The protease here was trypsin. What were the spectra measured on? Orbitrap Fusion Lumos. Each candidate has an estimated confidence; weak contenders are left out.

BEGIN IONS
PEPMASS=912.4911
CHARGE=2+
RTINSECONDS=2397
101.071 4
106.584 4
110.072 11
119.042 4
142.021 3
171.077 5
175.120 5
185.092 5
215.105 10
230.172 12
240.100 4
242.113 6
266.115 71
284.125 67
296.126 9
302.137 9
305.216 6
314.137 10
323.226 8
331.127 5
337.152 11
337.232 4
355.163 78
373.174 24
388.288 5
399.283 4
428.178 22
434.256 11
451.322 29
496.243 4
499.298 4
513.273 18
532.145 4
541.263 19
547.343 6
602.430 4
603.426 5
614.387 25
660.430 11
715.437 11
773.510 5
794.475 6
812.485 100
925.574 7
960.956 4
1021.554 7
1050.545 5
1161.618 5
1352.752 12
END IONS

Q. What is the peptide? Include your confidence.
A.
  [Acetyl]-ATSAVPSENLPTYK[TMTpro] (prob. 0.99)

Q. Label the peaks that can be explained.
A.
m/z 812.485: y4
m/z 355.163: b4-H2O
m/z 284.125: b3-H2O
m/z 451.322: y1
m/z 614.387: y2
m/z 373.174: b4
m/z 428.178: int PSEN
m/z 541.263: int PSENL
m/z 1352.752: y9
m/z 715.437: y3
m/z 215.105: b2
m/z 314.137: int PSE
m/z 296.126: int PSE-H2O
m/z 302.137: b3
m/z 925.574: y5
m/z 794.475: y4-H2O
m/z 305.216: intact tag
m/z 331.127: int SEN
m/z 185.092: int PS

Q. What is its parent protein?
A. Ras-related protein M-Ras (Mras, O08989), residues 2 to 15.

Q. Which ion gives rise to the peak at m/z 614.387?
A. The ion y2 accounts for m/z 614.387: the last 2 residues (YK), charge 1+.

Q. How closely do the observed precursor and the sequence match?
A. The m/z calculates to 912.4891, so the error is +2.1 ppm.